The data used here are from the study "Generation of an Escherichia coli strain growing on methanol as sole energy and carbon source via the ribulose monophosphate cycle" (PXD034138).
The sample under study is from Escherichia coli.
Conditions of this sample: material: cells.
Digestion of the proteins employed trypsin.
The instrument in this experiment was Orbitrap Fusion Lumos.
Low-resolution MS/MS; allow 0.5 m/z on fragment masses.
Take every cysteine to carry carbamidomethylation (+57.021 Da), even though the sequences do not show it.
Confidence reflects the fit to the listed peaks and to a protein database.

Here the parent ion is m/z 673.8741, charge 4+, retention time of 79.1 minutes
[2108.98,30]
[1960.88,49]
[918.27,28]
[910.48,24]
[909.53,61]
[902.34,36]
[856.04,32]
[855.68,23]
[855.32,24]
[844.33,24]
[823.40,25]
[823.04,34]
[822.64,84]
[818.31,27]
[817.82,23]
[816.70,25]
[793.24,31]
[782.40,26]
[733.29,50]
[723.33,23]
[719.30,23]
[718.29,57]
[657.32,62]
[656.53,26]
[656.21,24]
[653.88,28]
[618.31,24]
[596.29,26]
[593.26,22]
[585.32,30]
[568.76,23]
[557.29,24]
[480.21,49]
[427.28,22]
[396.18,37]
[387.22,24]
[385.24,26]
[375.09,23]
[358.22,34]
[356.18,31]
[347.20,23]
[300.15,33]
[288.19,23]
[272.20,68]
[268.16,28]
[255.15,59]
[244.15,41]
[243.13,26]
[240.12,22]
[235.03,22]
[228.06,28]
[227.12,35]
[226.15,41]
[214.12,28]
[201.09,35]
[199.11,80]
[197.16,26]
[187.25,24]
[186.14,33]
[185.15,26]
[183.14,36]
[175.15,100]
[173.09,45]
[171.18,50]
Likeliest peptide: KVLSREESEAEQAVARPQVTVIPR
Estimated probability: 99%
Chemical formula: C115H198N36O38; Error: +0.2 ppm; Cleavages seen: 15 of 23; Protein: Poly(A) polymerase I (pcnB, P0ABF3); Species: Escherichia coli; Precursor neutral mass: 2691.467 Da
Marked peaks: b3 2+ at 171.18 | y1 at 175.15 | y4 2+ at 243.13 | y2 at 272.20 | y3 at 385.24 | y10 2+ at 568.76 | y5 at 585.32 | y12 2+ at 653.88 | y13 2+ at 718.29 | y14 2+ at 782.40 | y15 2+ at 818.31 | y22 3+ at 822.64 | y23 3+ at 855.68 | y8 at 909.53 | y8 isotope at 910.48 | y19 at 2108.98